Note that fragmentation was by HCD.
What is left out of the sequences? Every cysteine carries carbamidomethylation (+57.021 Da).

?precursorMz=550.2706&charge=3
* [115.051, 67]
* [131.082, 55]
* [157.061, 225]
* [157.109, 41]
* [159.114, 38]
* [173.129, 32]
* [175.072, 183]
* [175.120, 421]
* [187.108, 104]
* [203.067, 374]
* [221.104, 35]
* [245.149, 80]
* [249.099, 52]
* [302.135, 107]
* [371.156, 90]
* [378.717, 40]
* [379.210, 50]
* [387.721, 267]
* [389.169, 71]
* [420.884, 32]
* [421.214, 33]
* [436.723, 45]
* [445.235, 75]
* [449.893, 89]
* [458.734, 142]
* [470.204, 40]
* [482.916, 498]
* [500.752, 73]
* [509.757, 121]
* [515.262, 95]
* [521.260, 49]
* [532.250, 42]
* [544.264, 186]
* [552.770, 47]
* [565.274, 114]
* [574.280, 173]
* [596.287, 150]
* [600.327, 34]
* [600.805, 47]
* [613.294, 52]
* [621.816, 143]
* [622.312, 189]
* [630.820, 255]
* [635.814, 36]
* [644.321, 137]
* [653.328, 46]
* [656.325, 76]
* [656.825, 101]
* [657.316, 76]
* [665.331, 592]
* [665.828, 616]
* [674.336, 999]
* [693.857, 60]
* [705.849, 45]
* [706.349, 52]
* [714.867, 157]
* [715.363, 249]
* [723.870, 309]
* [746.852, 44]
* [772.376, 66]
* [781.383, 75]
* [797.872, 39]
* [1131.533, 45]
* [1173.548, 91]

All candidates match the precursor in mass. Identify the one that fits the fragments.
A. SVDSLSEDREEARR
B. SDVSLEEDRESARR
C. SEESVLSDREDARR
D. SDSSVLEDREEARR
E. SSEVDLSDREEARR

B.

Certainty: confident, 99%
What each peak is: 157.109 = y1-H2O, 159.114 = internal VS-CO, 175.072 = a2, 175.120 = y1, 187.108 = internal VS, 203.067 = b2, 245.149 = y4(2+), 302.135 = b3, 371.156 = b4-H2O, 378.717 = y6-H2O(2+), 379.210 = y6-NH3(2+), 387.721 = y6(2+), 389.169 = b4, 436.723 = y7-NH3(2+), 445.235 = y7(2+), 449.893 = y11(3+), 482.916 = y12(3+), 500.752 = y8-H2O(2+), 509.757 = y8(2+), 521.260 = y13(3+), 544.264 = prec-H2O(3+), 565.274 = y9-H2O(2+), 574.280 = y9(2+), 600.327 = y5-H2O, 621.816 = y10-H2O(2+), 622.312 = y10-NH3(2+), 630.820 = y10(2+), 665.331 = y11-H2O(2+), 665.828 = y11-NH3(2+), 674.336 = y11(2+), 714.867 = y12-H2O(2+), 715.363 = y12-NH3(2+), 723.870 = y12(2+), 772.376 = y13-H2O(2+), 781.383 = y13(2+)